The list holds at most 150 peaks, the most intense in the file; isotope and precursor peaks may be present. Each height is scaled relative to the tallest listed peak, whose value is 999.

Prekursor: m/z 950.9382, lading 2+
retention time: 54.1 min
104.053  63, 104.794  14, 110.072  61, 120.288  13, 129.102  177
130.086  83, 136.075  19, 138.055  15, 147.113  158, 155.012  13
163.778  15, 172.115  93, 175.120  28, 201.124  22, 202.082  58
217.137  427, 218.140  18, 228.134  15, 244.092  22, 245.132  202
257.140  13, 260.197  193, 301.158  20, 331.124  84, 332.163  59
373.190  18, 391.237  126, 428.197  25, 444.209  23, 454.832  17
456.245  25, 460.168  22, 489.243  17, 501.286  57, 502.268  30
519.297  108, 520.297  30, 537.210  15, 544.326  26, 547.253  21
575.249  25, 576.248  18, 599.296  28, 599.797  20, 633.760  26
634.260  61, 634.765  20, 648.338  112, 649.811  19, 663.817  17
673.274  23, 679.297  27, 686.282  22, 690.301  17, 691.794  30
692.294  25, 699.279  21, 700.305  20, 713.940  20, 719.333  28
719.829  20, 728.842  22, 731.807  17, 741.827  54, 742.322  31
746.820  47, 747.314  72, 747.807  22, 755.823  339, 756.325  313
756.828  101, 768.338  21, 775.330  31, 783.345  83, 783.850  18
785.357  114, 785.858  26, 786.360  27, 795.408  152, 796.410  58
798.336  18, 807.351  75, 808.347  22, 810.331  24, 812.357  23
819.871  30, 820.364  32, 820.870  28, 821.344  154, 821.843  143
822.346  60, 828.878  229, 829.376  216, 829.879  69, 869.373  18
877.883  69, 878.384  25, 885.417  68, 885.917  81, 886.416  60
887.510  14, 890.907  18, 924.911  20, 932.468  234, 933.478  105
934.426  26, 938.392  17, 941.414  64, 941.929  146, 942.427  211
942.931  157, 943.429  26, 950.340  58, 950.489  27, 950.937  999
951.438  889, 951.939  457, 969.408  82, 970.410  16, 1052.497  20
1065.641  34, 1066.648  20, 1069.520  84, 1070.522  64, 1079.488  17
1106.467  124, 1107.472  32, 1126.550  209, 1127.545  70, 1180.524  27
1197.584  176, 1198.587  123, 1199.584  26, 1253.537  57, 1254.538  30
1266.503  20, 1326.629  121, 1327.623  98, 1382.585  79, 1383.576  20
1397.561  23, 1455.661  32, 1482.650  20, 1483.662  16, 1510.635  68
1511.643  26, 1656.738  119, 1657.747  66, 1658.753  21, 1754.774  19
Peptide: MLSNEEAGHHFEQMLK - 0.99
Modified residues: none; Chemical formula: C81H125N23O26S2; Mass error: +0.6 ppm; Explained intensity: 87%; Cleavages seen: 15 of 15; From protein: Nuclear pore complex protein Nup155 (NUP155, O75694); Organism: Homo sapiens
Fragment assignments:
ion	m/z
imm(M)	104.053
imm(H)	110.072
y1-H2O	129.102
y1-NH3	130.086
y1	147.113
int LS	201.124
int SN	202.082
a2	217.137
a2 isotope	218.140
int NE	244.092
b2	245.132
y2	260.197
int SNE	331.124
b3	332.163
int QML	373.190
y3	391.237
b4-H2O	428.197
int LSNE	444.209
int SNEE	460.168
y4-H2O	501.286
y4-NH3	502.268
y4	519.297
y4 isotope	520.297
a5	547.253
b5	575.249
b5 isotope	576.248
y10++	599.296
y10++ isotope	599.797
y5	648.338
y11++	663.817
b6-H2O	686.282
b12++	691.794
b12++ isotope	692.294
y12-H2O++	719.333
y12-H2O++ isotope	719.829
b13-H2O++	746.820
b13-NH3++	747.314
b13++	755.823
b13++ isotope	756.325
b13++ 2nd isotope	756.828
b7	775.330
y13++	785.357
y13++ isotope	785.858
y13++ 2nd isotope	786.360
y6	795.408
y6 isotope	796.410
y14-H2O++	819.871
b14++	821.344
b14++ isotope	821.843
b14++ 2nd isotope	822.346
y14++	828.878
y14++ isotope	829.376
y14++ 2nd isotope	829.879
b15-NH3++	869.373
b15++	877.883
b15++ isotope	878.384
y15++	885.417
y15++ isotope	885.917
y15++ 2nd isotope	886.416
y7	932.468
y7 isotope	933.478
a9	941.414
precursor-H2O++	941.929
precursor-NH3++	942.427
precursor-NH3++ isotope	942.931
precursor-NH3++ 2nd isotope	943.429
precursor++	950.937
precursor++ isotope	951.438
precursor++ 2nd isotope	951.939
b9	969.408
b9 isotope	970.410
y8-NH3	1052.497
y8	1069.520
y8 isotope	1070.522
b10	1106.467
b10 isotope	1107.472
y9	1126.550
y9 isotope	1127.545
y10	1197.584
y10 isotope	1198.587
y10 2nd isotope	1199.584
b11	1253.537
b11 isotope	1254.538
y11	1326.629
y11 isotope	1327.623
b12	1382.585
y12	1455.661
a13	1482.650
a13 isotope	1483.662
b13	1510.635
b13 isotope	1511.643
y14	1656.738
y14 isotope	1657.747
y14 2nd isotope	1658.753
b15	1754.774

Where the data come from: Source organism: Homo sapiens. Sample conditions: material: bladder tissue; method: LC-MS/MS, Q Exactive HF. Fragmentation = HCD.